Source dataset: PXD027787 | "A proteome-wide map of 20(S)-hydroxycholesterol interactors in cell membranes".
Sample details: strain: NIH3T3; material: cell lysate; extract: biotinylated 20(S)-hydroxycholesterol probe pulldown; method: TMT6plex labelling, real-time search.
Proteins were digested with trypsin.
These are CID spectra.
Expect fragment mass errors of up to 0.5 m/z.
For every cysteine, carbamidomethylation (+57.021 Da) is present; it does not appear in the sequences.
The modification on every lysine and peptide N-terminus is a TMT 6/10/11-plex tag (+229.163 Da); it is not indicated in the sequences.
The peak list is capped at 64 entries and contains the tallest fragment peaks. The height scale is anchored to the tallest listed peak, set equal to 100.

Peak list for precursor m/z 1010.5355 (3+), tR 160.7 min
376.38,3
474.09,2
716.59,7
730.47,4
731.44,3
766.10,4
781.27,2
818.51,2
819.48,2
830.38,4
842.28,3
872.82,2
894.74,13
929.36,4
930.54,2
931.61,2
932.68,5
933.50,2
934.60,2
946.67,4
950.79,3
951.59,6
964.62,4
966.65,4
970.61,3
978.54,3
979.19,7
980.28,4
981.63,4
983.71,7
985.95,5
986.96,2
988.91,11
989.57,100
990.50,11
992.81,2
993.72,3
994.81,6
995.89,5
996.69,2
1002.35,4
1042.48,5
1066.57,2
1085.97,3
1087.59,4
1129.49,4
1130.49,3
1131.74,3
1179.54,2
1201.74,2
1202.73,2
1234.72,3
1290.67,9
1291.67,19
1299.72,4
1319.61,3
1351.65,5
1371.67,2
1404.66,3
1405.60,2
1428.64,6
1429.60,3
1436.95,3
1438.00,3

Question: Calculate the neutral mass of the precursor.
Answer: First m/z − 1.00728, then × 3: 3028.585 Da.

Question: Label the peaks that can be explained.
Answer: b12++ 894.74, y8 929.36, y8 isotope 930.54, b4 946.67, b14++ 994.81, y10 1129.49, y10 isotope 1130.49, b7 1201.74, b7 isotope 1202.73, y12 1371.67

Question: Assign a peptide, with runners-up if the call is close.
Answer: VLFKPGTTEVQELSLCFGGM(ox)ADR
Match probability: 0.99

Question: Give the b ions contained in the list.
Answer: b4, b7, b12 and b14.

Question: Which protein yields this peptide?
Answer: Xanthine dehydrogenase/oxidase (Xdh, Q00519), residues 442 to 464.

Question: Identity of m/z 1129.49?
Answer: The peak at m/z 1129.49 belongs to y10, i.e. the last 10 residues (SLCFGGMADR), charge 1+.

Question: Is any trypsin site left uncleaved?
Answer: There are none.